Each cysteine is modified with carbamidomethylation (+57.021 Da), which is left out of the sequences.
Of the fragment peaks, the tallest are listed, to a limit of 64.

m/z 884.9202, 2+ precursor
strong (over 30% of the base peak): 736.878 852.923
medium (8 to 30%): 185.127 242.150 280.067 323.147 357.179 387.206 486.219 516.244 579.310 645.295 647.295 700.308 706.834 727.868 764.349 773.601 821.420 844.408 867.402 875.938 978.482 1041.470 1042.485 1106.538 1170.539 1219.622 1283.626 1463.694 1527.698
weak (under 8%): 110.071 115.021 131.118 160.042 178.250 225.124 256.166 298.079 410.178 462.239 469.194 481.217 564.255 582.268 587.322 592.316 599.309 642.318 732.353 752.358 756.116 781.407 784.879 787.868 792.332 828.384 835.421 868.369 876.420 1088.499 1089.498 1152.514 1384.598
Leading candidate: LQDEIQNM(+15.99)K(+8.01)EEMAR(+10.01)
Confidence: high
Modifications: oxidation on M8, a heavy SILAC label on K9 and a heavy SILAC label on R14; Monoisotopic mass: 1767.8250 Da; Precursor error: +0.5 ppm; Matched intensity: 50%; Backbone bonds with an ion: 12 of 13; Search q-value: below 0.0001; Protein match: Vimentin (VIM, P08670); Protein's organism: Homo sapiens
Labelled peaks:
| m/z | ion |
|---|---|
| 852.92 | p-CH4SO(2+) |
| 1106.54 | b(9)-H2O |
| 1170.54 | y(9) |
| 242.15 | b(2) |
| 486.22 | b(4) |
| 1042.49 | y(8) |
| 978.48 | y(8)-CH4SO |
| 1219.62 | y(10)-CH4SO |
| 185.13 | y(1) |
| 764.35 | y(12)(2+) |
| 1527.70 | y(12) |
| 1463.69 | y(12)-CH4SO |
| 387.21 | y(3) |
| 645.30 | y(5) |
| 1283.63 | y(10) |
| 357.18 | b(3) |
| 516.24 | y(4) |
| 706.83 | y(11)(2+) |
| 582.27 | b(5)-NH3 |
| 876.42 | p-NH3(2+) |
| 642.32 | y(10)(2+) |
| 256.17 | y(2) |
| 781.41 | y(6) |
| 828.38 | y(13)(2+) |
| 225.12 | b(2)-NH3 |
| 599.31 | b(5) |
| 732.35 | y(12)-CH4SO(2+) |
| 1152.51 | y(9)-H2O |
| 469.19 | b(4)-NH3 |

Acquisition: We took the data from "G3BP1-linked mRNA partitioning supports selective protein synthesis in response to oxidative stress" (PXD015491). Sample source (organism): Homo sapiens. Recorded for this sample: strain: PC-3; material: cells; extract: streptavidin pull-down of APEX-biotinylated proteins; silac mix: light empty-vector APEX control and heavy APEX-G3BP1. Cleavage enzyme: trypsin. Fragment spectra were generated by HCD and measured on Orbitrap Fusion Lumos.